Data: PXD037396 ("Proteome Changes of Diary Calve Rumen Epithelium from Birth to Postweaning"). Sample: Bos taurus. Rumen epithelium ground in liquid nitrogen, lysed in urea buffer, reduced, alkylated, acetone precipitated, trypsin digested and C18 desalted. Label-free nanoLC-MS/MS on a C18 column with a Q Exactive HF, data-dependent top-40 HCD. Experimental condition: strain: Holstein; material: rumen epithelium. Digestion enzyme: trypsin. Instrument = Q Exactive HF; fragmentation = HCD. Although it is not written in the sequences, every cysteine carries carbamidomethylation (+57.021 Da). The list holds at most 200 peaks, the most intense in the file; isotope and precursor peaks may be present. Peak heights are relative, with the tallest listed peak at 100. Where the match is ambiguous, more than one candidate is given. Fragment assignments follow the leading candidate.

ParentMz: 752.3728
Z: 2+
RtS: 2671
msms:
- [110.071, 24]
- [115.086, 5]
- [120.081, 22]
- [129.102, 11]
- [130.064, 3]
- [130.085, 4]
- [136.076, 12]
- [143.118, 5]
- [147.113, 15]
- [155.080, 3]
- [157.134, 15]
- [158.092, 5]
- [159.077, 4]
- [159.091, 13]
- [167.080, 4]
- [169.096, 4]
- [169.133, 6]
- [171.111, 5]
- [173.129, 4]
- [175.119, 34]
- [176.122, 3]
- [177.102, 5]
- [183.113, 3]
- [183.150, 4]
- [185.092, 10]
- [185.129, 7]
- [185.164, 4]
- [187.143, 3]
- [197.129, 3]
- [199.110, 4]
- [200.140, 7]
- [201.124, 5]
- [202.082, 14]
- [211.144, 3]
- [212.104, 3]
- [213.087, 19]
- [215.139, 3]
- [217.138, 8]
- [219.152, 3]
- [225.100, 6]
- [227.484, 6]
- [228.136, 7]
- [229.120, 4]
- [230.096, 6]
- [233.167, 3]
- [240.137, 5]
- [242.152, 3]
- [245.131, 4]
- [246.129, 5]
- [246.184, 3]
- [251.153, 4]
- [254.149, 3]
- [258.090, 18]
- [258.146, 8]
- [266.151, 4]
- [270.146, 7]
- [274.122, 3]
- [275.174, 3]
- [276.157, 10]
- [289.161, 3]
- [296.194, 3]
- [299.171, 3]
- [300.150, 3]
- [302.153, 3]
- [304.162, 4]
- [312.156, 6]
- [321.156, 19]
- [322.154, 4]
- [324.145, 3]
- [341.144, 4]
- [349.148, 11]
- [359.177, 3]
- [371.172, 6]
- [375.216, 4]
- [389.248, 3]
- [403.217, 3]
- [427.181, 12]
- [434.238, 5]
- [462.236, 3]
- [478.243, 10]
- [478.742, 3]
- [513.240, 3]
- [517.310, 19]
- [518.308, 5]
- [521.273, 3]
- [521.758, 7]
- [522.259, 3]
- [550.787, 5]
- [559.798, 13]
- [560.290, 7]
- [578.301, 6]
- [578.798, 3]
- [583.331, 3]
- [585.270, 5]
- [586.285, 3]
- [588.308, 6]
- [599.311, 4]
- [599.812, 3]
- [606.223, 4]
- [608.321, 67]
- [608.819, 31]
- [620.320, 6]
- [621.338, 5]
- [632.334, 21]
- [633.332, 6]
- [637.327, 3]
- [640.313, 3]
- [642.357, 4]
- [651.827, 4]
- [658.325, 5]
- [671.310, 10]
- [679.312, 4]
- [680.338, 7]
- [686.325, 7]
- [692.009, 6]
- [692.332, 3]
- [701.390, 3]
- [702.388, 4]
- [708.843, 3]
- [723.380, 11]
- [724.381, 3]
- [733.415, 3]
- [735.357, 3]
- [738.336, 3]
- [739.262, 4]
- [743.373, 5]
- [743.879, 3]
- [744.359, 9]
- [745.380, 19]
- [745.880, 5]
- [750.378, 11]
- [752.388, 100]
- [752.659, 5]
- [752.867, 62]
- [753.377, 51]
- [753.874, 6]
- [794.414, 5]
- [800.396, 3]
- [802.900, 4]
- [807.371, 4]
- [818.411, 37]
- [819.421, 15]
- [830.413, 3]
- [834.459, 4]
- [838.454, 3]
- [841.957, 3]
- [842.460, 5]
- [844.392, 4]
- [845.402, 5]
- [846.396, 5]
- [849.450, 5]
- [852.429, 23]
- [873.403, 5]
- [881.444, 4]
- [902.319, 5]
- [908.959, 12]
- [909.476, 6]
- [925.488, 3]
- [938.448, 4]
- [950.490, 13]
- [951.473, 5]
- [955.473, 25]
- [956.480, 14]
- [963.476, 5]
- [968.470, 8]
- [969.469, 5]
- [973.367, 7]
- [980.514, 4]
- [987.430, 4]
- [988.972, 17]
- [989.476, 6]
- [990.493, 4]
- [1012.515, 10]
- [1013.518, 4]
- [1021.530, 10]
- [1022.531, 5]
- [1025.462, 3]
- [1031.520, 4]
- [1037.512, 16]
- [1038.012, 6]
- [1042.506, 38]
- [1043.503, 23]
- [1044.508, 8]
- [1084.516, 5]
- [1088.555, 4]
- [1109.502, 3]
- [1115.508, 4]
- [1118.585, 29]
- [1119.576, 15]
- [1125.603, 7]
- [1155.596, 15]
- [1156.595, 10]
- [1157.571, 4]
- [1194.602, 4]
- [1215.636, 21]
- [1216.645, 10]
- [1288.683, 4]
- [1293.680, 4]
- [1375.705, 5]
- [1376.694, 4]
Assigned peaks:
175.119,y1 +R
389.248,y3 +LT
517.310,y4 +Q
632.334,y5 +D
818.411,y6 +W
955.473,y7 +H
478.243,y7 2+
1042.506,y8 +S
521.758,y8 2+
1155.596,y9 +L
578.301,y9 2+
651.827,y10 2+ +F
680.338,y11 2+ +G
708.843,y12 2+ +G
202.082,b3 +SGG
349.148,b4 +F
462.236,b5 +L
686.325,b7 +SH
987.430,b9 +WD
1115.508,b10 +Q
158.092,y1-NH3
800.396,y6-H2O
938.448,y7-NH3
1025.462,y8-NH3
513.240,y8-NH3 2+
321.156,a4
434.238,a5
743.373,precursor-H2O 2+
110.071,immonium H
120.081,immonium F
159.091,immonium W
176.122,y1 M+1
478.742,y7 2+ M+1
522.259,y8 2+ M+1
578.798,y9 2+ M+1
633.332,y5 M+1
743.879,precursor-H2O 2+ M+1
819.421,y6 M+1
956.480,y7 M+1
1043.503,y8 M+1
1044.508,y8 M+2
1156.595,y9 M+1
What it could be:
  SGGFLSHWDQLTR (confidence 0.99)
Molecular formula: C67H98N20O20 | Monoisotopic mass: 1502.7266 Da | Matched intensity: 28% | Bond coverage: 11 of 12 | Measured neutral mass: 1502.731 Da